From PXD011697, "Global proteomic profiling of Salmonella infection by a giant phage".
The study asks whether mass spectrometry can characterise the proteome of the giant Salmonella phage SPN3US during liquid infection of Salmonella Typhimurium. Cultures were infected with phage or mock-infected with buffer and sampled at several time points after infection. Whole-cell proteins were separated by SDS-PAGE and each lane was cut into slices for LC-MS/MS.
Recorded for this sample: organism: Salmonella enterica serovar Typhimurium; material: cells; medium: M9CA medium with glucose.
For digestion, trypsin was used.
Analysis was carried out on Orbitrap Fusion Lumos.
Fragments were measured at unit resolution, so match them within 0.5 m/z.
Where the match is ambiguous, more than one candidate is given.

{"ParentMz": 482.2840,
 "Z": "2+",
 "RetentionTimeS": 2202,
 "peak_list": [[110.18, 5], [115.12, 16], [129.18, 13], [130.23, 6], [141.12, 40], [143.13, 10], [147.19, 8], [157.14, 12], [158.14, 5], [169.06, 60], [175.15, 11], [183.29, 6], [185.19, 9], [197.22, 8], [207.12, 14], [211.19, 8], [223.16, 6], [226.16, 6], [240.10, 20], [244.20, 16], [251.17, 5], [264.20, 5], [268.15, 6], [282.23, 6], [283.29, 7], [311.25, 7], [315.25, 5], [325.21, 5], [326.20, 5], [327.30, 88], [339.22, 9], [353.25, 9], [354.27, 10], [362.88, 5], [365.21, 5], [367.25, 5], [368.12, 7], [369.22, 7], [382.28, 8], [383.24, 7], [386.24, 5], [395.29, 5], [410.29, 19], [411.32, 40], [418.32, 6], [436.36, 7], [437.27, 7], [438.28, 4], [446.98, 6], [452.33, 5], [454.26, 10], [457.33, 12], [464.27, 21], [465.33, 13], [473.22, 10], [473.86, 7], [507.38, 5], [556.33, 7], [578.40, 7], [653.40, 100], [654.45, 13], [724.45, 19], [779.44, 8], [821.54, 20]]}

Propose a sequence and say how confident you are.
AAPAPVAAAPK 0.99

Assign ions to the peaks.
{"a2+": 115.12, "y1-H2O+": 129.18, "b2+": 143.13, "y1+": 147.19, "y2-H2O+": 226.16, "b3+": 240.10, "y2+": 244.20, "a4+": 283.29, "b4+": 311.25, "y3+": 315.25, "y7++": 327.30, "y8++": 362.88, "y4+": 386.24, "y9++": 411.32, "y5+": 457.33, "p-H2O++": 473.22, "b6+": 507.38, "y6+": 556.33, "b7+": 578.40, "y7+": 653.40, "y7+ isotope": 654.45, "y8+": 724.45, "y9+": 821.54}

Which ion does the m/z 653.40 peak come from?
m/z 653.40 is due to y7+, that is, the last 7 residues (PVAAAPK), charge 1+.

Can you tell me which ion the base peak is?
At m/z 653.40: y7+, corresponding to the last 7 residues (PVAAAPK), charge 1+.

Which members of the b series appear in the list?
b2, b3, b4, b6 and b7.